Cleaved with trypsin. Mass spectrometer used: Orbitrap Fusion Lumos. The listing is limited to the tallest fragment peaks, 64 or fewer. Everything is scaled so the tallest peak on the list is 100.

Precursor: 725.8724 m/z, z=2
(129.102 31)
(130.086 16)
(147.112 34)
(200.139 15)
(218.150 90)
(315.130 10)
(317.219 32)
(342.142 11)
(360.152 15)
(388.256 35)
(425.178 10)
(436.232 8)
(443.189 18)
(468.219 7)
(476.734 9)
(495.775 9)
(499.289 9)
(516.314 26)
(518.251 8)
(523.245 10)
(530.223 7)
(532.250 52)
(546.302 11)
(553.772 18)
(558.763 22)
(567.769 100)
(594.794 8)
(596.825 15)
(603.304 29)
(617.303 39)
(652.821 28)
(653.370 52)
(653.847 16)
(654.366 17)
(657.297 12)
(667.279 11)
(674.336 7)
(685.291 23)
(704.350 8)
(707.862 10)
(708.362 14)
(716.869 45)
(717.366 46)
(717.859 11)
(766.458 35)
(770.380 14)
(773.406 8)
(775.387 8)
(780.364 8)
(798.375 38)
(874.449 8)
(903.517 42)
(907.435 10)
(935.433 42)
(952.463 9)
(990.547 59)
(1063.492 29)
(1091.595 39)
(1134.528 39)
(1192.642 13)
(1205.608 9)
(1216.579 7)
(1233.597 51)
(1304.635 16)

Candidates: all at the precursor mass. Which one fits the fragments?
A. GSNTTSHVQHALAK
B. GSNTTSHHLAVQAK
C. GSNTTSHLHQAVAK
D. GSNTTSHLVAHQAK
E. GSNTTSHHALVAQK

Answer: C
Number of matched b and y ions: 17 for A, 20 for B, 28 for C, 19 for D and 14 for E.

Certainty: confident
Ion assignments:
mz,ion
147.11,y1 +K
218.15,y2 +A
317.22,y3 +V
388.26,y4 +A
516.31,y5 +Q
653.37,y6 +H
766.46,y7 +L
903.52,y8 +H
990.55,y9 +S
495.78,y9++
1091.60,y10 +T
546.30,y10++
1192.64,y11 +T
596.83,y11++
653.85,y12++ +N
360.15,b4
685.29,b7 +TSH
798.38,b8 +L
935.43,b9 +H
468.22,b9++
1063.49,b10 +Q
532.25,b10++
1134.53,b11 +A
567.77,b11++
1233.60,b12 +V
617.30,b12++
1304.64,b13 +A
652.82,b13++
129.10,y1-H2O
130.09,y1-NH3
200.14,y2-H2O
499.29,y5-NH3
342.14,b4-H2O
443.19,b5-H2O
530.22,b6-H2O
667.28,b7-H2O
780.36,b8-H2O
523.25,b10-H2O++
558.76,b11-H2O++
1216.58,b12-NH3
657.30,a7
770.38,a8
907.44,a9
1205.61,a12
716.87,prec-H2O++
717.37,prec-NH3++
436.23,int(HQAV)